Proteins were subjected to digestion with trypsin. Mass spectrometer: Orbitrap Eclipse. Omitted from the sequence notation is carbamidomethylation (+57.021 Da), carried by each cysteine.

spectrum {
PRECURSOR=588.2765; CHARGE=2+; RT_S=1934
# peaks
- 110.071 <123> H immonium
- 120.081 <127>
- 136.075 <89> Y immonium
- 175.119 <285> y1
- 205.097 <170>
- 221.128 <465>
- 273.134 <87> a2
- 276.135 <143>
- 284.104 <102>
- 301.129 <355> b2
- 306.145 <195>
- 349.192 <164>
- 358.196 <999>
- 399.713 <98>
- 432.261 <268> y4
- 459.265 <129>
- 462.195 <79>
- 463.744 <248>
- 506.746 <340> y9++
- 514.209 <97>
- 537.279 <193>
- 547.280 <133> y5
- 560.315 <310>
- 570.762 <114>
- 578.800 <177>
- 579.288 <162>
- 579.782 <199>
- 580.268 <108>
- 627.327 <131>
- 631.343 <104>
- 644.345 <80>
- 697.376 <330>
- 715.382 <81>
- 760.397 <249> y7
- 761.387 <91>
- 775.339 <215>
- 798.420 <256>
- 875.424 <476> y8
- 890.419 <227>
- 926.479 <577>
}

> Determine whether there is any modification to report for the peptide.
Yes, this peptide carries deamidation on N6.

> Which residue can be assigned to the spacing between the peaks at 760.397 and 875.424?
Here the gap is 115.027, a match for aspartate (D) with its residue mass of 115.027.

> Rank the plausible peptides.
YHDNVN(deam)GSLR
Conf.: 98%
Competing matches: none in contention

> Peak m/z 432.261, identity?
The peak at m/z 432.261 belongs to y4, i.e. the last 4 residues (GSLR), charge 1+.

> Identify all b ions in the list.
b2.

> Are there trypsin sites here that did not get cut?
No.